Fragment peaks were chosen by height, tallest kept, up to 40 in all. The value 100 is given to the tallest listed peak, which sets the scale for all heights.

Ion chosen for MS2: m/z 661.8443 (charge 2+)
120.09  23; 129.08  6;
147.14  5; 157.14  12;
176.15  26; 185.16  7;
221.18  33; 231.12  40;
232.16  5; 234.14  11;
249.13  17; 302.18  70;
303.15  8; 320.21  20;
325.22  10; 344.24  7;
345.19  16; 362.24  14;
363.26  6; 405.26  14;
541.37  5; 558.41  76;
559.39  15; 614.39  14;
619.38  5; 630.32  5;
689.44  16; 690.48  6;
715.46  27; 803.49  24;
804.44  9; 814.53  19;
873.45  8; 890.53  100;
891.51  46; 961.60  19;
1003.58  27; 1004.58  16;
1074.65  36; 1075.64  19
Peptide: FTAISNMPVQSK
Match probability: 99%
Molecular formula: C58H95N15O18S
Calculated mass: 1321.6700 Da
Bond coverage: 9 of 11
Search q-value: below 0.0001
Protein: Aminopeptidase (Nmar_0957, A9A2E2)
Position in protein: 151-162
Taxon: Nitrosopumilus maritimus
Observed mass: 1321.674 Da
Ion assignments: y1-H2O+ 129.08 | y1+ 147.14 | a2+ 221.18 | b2-H2O+ 231.12 | y2+ 234.14 | b2+ 249.13 | b3-H2O+ 302.18 | b3+ 320.21 | y3-H2O+ 344.24 | y6++ or y3-NH3+ 345.19 | y3+ 362.24 | a4+ 405.26 | y5-NH3+ 541.37 | y5+ 558.41 | y5+ M+1 559.39 | y6+ 689.44 | y6+ M+1 690.48 | y7+ 803.49 | y7+ M+1 804.44 | y8-NH3+ 873.45 | y8+ 890.53 | y8+ M+1 891.51 | b9+ 961.60 | y9+ 1003.58 | y9+ M+1 1004.58 | y10+ 1074.65 | y10+ M+1 1075.64

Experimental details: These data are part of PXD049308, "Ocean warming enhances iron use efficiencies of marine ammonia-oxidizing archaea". The analysed material came from Nitrosopumilus maritimus SCM1. The sample: strain: SCM1; material: whole cells; medium: trace metal clean medium with 1 mM ammonia. The proteins underwent trypsin digestion. For these measurements the instrument was Orbitrap Fusion. The fragment scans are low resolution (about ±0.5 m/z).